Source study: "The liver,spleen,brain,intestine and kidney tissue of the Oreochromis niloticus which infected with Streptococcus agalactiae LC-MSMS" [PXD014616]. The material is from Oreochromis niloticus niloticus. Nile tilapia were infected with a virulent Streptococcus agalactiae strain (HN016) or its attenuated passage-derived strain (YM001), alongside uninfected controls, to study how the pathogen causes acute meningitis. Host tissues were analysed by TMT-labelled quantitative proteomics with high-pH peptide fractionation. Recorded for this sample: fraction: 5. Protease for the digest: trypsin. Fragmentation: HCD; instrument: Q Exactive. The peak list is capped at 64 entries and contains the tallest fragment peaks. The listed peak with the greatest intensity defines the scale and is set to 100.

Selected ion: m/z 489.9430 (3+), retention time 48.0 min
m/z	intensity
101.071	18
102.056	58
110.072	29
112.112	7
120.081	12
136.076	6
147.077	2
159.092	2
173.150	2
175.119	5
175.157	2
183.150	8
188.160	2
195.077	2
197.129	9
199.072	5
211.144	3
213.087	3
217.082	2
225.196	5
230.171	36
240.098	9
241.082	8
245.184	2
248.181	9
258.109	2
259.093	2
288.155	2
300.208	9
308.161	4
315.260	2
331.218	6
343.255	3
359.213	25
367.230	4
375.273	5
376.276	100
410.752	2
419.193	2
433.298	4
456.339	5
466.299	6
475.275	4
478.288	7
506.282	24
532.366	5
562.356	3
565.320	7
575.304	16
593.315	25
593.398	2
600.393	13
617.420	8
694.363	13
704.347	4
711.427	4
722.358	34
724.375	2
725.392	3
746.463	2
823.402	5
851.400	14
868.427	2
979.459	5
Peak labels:
376.276 → y1
245.184 → y2²⁺
617.420 → y3
746.463 → y4
359.213 → b1
506.282 → b2
593.315 → b3
722.358 → b4
851.400 → b5
979.459 → b6
600.393 → y3-NH3
575.304 → b3-H2O
704.347 → b4-H2O
331.218 → a1
478.288 → a2
565.320 → a3
694.363 → a4
823.402 → a5
199.072 → internal SE-H2O
217.082 → internal SE
240.098 → internal EQ-H2O
241.082 → internal EE-H2O
258.109 → internal EQ
259.093 → internal EE
101.071 → Imm-Q
102.056 → Imm-E
120.081 → Imm-F
230.171 → cleaved tag
ID: (+229.16)-EFSEEQLK(+229.16) [high, 99%]
Modified residues: a TMT 6/10/11-plex tag on the N-terminus and a TMT 6/10/11-plex tag on K8; Chemical formula: C60[13C]8H108N12[15N]2O21; Calculated monoisotopic mass: 1466.8023 Da; Precursor error: +3.3 ppm; Share of listed intensity explained: 73%; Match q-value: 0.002; From protein: Transgelin (TAGLN, A0A669BAB9); Precursor neutral mass: 1466.807 Da; Order not fixed by the main ion series: none